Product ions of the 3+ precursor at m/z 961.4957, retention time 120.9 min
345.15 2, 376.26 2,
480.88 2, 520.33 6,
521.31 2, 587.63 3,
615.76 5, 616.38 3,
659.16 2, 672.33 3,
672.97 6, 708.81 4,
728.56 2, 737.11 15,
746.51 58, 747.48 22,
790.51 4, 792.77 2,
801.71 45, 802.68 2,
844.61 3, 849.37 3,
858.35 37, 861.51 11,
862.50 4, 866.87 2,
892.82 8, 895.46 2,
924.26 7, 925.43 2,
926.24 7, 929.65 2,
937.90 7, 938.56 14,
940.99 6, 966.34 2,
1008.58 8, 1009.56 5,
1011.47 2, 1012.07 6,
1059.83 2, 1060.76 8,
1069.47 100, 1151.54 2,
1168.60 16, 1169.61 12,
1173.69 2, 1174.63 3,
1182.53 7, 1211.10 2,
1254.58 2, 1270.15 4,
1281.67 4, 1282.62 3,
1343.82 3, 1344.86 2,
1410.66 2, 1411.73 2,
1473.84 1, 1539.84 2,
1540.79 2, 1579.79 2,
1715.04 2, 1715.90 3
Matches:
1) (tmt)-DK(tmt)EEVNGIEEIC(cam)FDPEGSK(tmt) | 99%
Calculated mass: 2881.4624 Da
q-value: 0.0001
Organism: Homo sapiens
Ions assigned:
* 520.33 = y3
* 521.31 = y3 isotope
* 672.33 = b8^2+
* 737.11 = b9^2+
* 746.51 = y5
* 747.48 = y5 isotope
* 801.71 = b10^2+
* 858.35 = b11^2+
* 861.51 = y6
* 862.50 = y6 isotope
* 1008.58 = y7
* 1009.56 = y7 isotope
* 1011.47 = b13^2+
* 1069.47 = b14^2+
* 1151.54 = y8-NH3
* 1168.60 = y8
* 1169.61 = y8 isotope
* 1173.69 = b6
* 1281.67 = y9
* 1282.62 = y9 isotope
* 1343.82 = b8
* 1344.86 = b8 isotope
* 1410.66 = y10
* 1411.73 = y10 isotope
* 1539.84 = y11
* 1540.79 = y11 isotope
* 1715.04 = b11

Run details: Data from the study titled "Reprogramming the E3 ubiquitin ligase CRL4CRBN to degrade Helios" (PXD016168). Sample species: Homo sapiens. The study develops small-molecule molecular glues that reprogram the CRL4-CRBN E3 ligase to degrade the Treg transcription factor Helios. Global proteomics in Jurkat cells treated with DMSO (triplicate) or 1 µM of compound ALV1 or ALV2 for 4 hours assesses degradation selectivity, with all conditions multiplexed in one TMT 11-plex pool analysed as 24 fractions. Conditions of this sample: run type: fraction series; strain: Jurkat; material: cells; health: T-cell acute lymphoblastic leukemia cell line; time: 4 hours; tmt channels: vehicle (DMSO) x3, ALV1 1 µM, ALV2 1 µM; fraction: 10. The proteins underwent trypsin digestion. These are CID spectra acquired on Orbitrap Fusion Lumos. Low-resolution MS/MS; allow 0.5 m/z on fragment masses.